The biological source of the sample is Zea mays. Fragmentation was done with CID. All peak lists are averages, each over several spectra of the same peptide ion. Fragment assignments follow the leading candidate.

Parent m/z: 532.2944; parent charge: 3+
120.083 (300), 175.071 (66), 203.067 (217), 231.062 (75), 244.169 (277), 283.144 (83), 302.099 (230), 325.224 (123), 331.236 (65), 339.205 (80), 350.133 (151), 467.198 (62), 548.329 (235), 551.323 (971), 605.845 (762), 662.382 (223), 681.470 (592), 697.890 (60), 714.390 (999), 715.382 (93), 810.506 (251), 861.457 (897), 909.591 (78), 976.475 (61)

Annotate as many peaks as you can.
244.169 -> y2 | 681.470 -> y6 | 810.506 -> y7 | 909.591 -> y8 | 548.329 -> y10²⁺ | 605.845 -> y11²⁺ | 662.382 -> y12²⁺ | 697.890 -> y13²⁺ | 302.099 -> internal DDA | 325.224 -> internal PVK

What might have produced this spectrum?
- EAALDDAVEPVKIPK: 99%

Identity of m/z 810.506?
The ion y7 gives the peak at m/z 810.506; it corresponds to the last 7 residues (EPVKIPK), charge 1+.

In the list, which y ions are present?
y2, y6, y7, y8, y10, y11, y12 and y13.